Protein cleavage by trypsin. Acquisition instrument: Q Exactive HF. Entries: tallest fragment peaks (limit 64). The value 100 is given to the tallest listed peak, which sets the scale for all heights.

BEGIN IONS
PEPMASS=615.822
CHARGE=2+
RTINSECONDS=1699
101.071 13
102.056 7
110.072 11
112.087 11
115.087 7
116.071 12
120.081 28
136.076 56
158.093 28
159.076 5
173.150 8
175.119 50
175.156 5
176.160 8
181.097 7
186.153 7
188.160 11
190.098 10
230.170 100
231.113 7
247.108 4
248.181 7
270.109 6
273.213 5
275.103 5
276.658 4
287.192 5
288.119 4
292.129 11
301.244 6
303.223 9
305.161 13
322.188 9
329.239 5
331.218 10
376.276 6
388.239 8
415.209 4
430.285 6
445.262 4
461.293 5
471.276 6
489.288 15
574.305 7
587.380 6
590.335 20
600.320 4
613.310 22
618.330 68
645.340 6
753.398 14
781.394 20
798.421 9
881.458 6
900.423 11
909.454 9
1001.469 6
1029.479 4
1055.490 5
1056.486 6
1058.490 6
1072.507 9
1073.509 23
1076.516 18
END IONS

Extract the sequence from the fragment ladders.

Charge 2+ and m/z 615.822 put the neutral mass of the precursor at 1229.629 Da.

The y series goes from the C-terminus, and its starting value is water plus a proton (19.018):
y1 175.119: +156.101 = R
y2 322.188: +147.069 = F
y4 613.310: +291.122 = a gap that fits Q + Y (order open)
y ion 900.423: +287.113 = a gap that fits T + W (order open)
Whole peptide (MH+) minus the last y ion: 330.21 = T with the terminal +229.16

b ladder as read from the N-terminus, with a proton (1.007) as the base:
b1 331.218: +330.211 = T with the terminal +229.16
b2 388.239: +57.021 = G
b3 489.288: +101.049 = T
b4 618.330: +129.042 = E
b5 781.394: +163.064 = Y
b6 909.454: +128.060 = Q
Beyond the last b ion, up to the whole peptide (MH+, less water): 303.17 = a gap that fits F + R (order open)

Match: [TMT6plex]-TGTEYQFR, calculated mass 1229.624 Da.

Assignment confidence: almost certain, 99%
Fragment ions:
230.170: intact tag
618.330: b4
136.076: immonium Y
175.119: y1
158.093: y1-NH3
120.081: immonium F
613.310: y4
781.394: b5
590.335: a4
489.288: b3
753.398: a5
305.161: y2-NH3
101.071: immonium Q
292.129: internal YQ
112.087: immonium R-NH3
900.423: y7
331.218: b1
322.188: y2
303.223: a1
909.454: b6
388.239: b2
102.056: immonium E
881.458: a6
471.276: b3-H2O
270.109: internal GTE-H2O
159.076: internal GT
461.293: a3
600.320: b4-H2O
288.119: internal GTE